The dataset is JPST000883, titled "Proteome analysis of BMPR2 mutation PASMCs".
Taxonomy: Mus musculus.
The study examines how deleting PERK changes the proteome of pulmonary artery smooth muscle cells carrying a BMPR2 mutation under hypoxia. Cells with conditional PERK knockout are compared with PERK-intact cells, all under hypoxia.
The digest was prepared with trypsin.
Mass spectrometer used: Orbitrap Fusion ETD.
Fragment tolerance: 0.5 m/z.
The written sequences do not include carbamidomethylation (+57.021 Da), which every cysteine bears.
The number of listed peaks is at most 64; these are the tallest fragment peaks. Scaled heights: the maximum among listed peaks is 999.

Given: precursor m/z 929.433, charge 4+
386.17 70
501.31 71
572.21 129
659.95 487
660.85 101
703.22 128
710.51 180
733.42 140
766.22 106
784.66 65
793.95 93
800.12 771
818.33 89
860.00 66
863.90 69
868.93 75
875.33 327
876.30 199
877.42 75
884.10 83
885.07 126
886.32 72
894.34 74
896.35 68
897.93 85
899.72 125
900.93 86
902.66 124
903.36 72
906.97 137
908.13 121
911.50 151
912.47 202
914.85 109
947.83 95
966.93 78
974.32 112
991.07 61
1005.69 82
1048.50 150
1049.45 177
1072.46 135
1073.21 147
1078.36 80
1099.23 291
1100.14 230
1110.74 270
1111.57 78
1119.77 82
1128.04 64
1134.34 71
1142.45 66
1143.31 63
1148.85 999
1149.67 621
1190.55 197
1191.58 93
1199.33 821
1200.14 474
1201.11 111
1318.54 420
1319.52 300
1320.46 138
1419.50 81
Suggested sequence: LEPRPSVAEVPYRNQEDSEVTPSCVGDMADNPR (99%)
Mods: only the fixed ones | Elemental formula: C154H244N46O57S2 | Bonds covered: 13 of 32 | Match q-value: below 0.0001 | Source protein: Septin-9 (Septin9, Q80UG5) | Organism: Mus musculus | Precursor neutral mass: 3713.703 Da | Residues the ladder does not order: L1-Q15, E16-D17, S18-E19, P22-S23, N31-R33
Peak labels: y3+ 386.17, y4+ 501.31, y5+ 572.21, y12++ 659.95, y6+ 703.22, y13++ 710.51, b20+++ 766.22, b21+++ 800.12, y7+ 818.33, b15++ 868.93, y8+ 875.33, y8+ iso1 876.30, y9+ 974.32, b17++ 991.07, b29+++ 1072.46, b19++ 1099.23, b30+++ or y20++ 1110.74, y10+ 1134.34, b20++ or b31+++ 1148.85, b21++ 1199.33, y12+ 1318.54, y12+ iso1 1319.52, y13+ 1419.50